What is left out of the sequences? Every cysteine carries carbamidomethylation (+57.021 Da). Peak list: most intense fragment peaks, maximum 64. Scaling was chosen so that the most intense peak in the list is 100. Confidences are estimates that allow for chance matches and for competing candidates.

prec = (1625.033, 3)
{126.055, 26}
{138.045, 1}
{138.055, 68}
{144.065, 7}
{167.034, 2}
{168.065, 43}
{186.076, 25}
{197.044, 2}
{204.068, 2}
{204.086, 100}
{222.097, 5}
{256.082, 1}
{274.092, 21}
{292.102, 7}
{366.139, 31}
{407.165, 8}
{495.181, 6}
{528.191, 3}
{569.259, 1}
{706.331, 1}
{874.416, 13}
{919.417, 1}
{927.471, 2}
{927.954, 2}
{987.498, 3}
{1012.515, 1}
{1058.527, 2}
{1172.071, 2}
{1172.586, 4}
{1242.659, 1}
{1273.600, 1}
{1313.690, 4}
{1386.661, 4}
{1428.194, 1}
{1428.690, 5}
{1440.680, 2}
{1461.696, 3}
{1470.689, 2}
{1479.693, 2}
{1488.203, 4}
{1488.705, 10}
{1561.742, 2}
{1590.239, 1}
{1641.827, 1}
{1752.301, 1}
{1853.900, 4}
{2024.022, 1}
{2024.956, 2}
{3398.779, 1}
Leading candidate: NISDGFDGIPDNVDAALALPAHSYSGR plus an N-glycan near 2101 Da; its composition is open
Reliability: 90%
Measured neutral mass: 4872.077 Da
Explained peaks:
| m/z | ion |
|---|---|
| 138.06 | HexNAc fragment oxonium |
| 144.07 | HexNAc fragment oxonium |
| 168.07 | HexNAc-2H2O oxonium |
| 186.08 | HexNAc-H2O oxonium |
| 204.09 | HexNAc oxonium |
| 274.09 | NeuAc-H2O oxonium |
| 292.10 | NeuAc oxonium |
| 366.14 | HexHexNAc oxonium |
| 528.19 | Hex2HexNAc oxonium |
| 569.26 | y5 |
| 706.33 | y6 |
| 874.42 | y8 |
| 919.42 | b9 |
| 927.47 | y18++ |
| 987.50 | y9 |
| 1012.52 | y20++ |
| 1058.53 | y10 |
| 1172.07 | y23++ |
| 1242.66 | y12 |
| 1313.69 | y13 |
| 1386.66 | Y0++ |
| 1488.20 | Y1++ |
| 1488.71 | Y1++ isotope |
| 1641.83 | y16 |
| 1853.90 | y18 |
| 2024.02 | y20 |

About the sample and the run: Species: Homo sapiens. Recorded for this sample: material: integrin adhesion complexes from keratinocytes; time: 72 h culture; extract: DTBP-crosslinked integrin adhesion complex isolation, in-gel trypsin digestion. Protein cleavage by trypsin. Acquired on Q Exactive HF.